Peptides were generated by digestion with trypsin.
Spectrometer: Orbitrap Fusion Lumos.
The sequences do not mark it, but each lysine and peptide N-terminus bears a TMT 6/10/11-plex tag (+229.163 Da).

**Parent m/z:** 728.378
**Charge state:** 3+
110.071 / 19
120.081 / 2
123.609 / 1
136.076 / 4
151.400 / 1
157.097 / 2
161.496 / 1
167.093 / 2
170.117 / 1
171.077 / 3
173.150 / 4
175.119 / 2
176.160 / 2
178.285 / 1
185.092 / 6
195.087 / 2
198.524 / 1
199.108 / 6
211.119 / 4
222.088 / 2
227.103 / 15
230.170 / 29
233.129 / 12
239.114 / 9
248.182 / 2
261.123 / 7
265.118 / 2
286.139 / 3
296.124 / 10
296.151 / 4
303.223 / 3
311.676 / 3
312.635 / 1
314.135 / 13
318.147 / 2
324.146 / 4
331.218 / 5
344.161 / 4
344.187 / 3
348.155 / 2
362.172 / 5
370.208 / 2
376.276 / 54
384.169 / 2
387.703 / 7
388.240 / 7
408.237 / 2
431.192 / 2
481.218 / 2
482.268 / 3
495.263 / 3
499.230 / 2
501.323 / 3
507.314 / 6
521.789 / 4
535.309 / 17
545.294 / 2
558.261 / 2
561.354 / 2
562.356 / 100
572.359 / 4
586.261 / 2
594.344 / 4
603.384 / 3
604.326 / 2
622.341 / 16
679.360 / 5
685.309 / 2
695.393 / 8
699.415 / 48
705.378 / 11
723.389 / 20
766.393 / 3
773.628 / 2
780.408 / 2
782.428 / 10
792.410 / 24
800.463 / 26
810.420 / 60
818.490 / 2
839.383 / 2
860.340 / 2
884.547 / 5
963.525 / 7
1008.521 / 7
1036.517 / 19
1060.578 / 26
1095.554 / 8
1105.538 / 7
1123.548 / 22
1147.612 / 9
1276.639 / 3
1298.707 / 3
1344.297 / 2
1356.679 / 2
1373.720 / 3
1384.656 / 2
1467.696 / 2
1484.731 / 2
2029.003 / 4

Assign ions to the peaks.
376.276 [y1 +K], 562.356 [y2 +W], 699.415 [y3 +H], 800.463 [y4 +T], 963.525 [y5 +Y], 482.268 [y5++], 1060.578 [y6 +P], 1147.612 [y7 +S], 331.218 [b1 +T], 388.240 [b2 +G], 535.309 [b3 +F], 622.341 [b4 +S], 723.389 [b5 +T], 810.420 [b6 +S], 1036.517 [b8 +PE], 1123.548 [b9 +S], 521.789 [y6-H2O++], 1356.679 [y9-NH3], 604.326 [b4-H2O], 705.378 [b5-H2O], 792.410 [b6-H2O], 1105.538 [b9-H2O], 303.223 [a1], 507.314 [a3], 594.344 [a4], 695.393 [a5], 782.428 [a6], 1008.521 [a8], 1095.554 [a9], 157.097 [int SP-CO], 185.092 [int SP], 199.108 [int PE-CO], 211.119 [int TH-CO], 227.103 [int PE], 233.129 [int PY-CO], 239.114 [int TH], 261.123 [int PY], 265.118 [int YT], 286.139 [int TSP], 296.124 [int SPE-H2O], 296.151 [int HW-CO], 314.135 [int SPE], 324.146 [int HW], 344.161 [int PYT-H2O], 348.155 [int SPY], 362.172 [int PYT], 499.230 [int PYTH], 685.309 [int PYTHW], 110.071 [immonium H], 120.081 [immonium F], 136.076 [immonium Y], 230.170 [cleaved tag]

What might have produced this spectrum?
1) TGFSTSPESPYTHWK: 99%

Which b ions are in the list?
b1, b2, b3, b4, b5, b6, b8 and b9.

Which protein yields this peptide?
type I protein arginine methyltransferase (PRMT1, A0A8C0LXV1), residues 299 to 313.

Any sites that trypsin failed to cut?
Zero.